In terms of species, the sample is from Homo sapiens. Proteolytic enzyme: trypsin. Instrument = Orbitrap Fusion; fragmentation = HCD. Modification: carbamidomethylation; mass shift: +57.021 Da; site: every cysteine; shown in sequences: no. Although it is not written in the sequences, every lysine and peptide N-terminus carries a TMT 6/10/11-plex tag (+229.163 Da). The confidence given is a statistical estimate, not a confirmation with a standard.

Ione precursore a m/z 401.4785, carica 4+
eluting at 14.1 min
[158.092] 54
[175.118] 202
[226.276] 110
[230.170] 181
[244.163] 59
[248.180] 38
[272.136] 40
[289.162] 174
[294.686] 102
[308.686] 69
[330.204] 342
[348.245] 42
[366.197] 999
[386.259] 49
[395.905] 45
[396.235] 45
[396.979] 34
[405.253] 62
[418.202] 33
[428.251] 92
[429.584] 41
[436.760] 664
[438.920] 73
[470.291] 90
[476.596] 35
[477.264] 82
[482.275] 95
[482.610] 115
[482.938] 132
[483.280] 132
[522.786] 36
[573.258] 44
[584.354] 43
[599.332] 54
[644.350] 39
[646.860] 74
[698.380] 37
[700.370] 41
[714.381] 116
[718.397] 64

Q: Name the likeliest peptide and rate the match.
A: TREDPKENR (99%)

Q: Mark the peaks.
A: y1-NH3 158.092, y1 175.118, intact tag 230.170, b2++ 244.163, y2-NH3 272.136, y2 289.162, b3++ 308.686, b4++ 366.197, b6+++ 395.905, parent-H2O++++ 396.979, y3 418.202, y5-NH3++ 428.251, y5++ 436.760, b7+++ 438.920, b2-NH3 470.291, b6-H2O++ 584.354, b3-NH3 599.332

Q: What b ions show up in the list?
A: b2, b3, b4, b6 and b7.

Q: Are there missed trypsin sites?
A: 2 missed, following R2 and K6.

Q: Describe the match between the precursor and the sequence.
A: We calculate m/z 401.4796, so the error is -2.6 ppm.

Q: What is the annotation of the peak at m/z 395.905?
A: At m/z 395.905: b6+++, corresponding to the first 6 residues (TREDPK), charge 3+.